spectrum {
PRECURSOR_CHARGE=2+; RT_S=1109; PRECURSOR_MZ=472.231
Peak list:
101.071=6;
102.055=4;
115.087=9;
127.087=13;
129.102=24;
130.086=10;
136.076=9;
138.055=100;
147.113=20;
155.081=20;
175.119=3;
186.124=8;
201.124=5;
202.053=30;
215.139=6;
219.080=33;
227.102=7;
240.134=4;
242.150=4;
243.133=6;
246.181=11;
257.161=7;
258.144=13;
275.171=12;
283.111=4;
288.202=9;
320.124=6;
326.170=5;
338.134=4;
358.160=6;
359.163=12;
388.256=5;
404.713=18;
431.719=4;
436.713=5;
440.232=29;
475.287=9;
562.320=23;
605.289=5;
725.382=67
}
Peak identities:
147.113 y(1) +K
275.171 y(2) +Q
388.256 y(3) +L
475.287 y(4) +S
562.320 y(5) +S
725.382 y(6) +Y
436.713 y(7)++ +M(+15.99)
219.080 b(2) +AM(+15.99)
129.102 y(1)-H2O
130.086 y(1)-NH3
257.161 y(2)-H2O
258.144 y(2)-NH3
404.713 y(7)-CH4SO++
155.081 b(2)-CH4SO
605.289 b(6)-CH4SO
440.232 p-CH4SO++
320.124 internal YSS-H2O
338.134 internal YSS
101.071 immonium Q
136.076 immonium Y
Leading candidate: AM(+15.99)YSSLQK
How sure: secure
Next best: n/a
PTMs: oxidation on M2
Formula: C40H66N10O14S
Calculated mass: 942.4481 Da
Explained intensity: 57%
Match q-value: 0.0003
From protein: Metallo-beta-lactamase domain-containing protein (AXG93_3960s1260, A0A176VJW4)
Residues: 320-327
Precursor neutral mass: 942.447 Da
Stretches of unproven order: none

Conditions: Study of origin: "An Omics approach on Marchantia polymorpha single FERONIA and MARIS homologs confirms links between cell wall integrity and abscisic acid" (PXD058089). The sample analysed here came from Marchantia polymorpha. Recorded for this sample: run type: fraction series; material: thallus with rhizoids; pooled conditions: Tak-1, Tak-2, Mpfer-1, Mpmri-1; extract: strong cation exchange fractionation; fraction: SCX fraction 5. Peptides were generated by digestion with trypsin. For these measurements the instrument was Q Exactive Plus and fragmentation was done by HCD.